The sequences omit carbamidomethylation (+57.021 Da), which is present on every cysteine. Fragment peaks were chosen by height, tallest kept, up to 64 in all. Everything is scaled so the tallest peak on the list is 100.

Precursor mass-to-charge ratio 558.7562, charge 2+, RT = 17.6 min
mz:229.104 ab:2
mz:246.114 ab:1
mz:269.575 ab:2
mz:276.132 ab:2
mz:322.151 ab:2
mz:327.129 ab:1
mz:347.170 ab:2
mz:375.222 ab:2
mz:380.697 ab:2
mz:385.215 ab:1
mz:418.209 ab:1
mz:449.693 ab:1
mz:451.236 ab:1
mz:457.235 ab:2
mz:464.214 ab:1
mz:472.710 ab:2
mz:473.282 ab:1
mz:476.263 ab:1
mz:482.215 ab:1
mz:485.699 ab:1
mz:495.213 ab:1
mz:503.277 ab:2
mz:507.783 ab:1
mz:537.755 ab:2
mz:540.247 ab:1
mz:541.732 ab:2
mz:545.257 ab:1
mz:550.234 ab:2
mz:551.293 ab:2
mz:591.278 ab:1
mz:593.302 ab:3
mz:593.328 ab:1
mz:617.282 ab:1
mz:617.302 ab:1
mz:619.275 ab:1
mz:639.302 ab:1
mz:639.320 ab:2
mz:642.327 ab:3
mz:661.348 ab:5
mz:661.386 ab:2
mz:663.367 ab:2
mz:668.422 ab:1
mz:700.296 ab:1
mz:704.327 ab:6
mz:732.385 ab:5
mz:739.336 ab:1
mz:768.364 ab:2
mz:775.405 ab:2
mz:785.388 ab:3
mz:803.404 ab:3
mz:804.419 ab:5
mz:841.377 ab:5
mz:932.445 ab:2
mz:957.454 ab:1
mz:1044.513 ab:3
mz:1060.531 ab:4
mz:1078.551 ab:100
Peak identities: 276.132 b2 | 347.170 b3 | 418.209 b4 | 550.234 p-NH3^2 | 704.327 b7 | 775.405 a8 | 785.388 b8-H2O | 803.404 b8 | 841.377 y8
Hits: {"FQAATGQVEK with a calcium ion in place of two protons (+37.947 Da); the site is not settled": "35%", "other": "65%"}

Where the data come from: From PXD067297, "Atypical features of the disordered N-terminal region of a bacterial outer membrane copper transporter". Source species: Caulobacter vibrioides NA1000. Sample conditions: strain: NA1000; medium: PYE. enzyme=trypsin. Analysis was carried out on timsTOF Pro.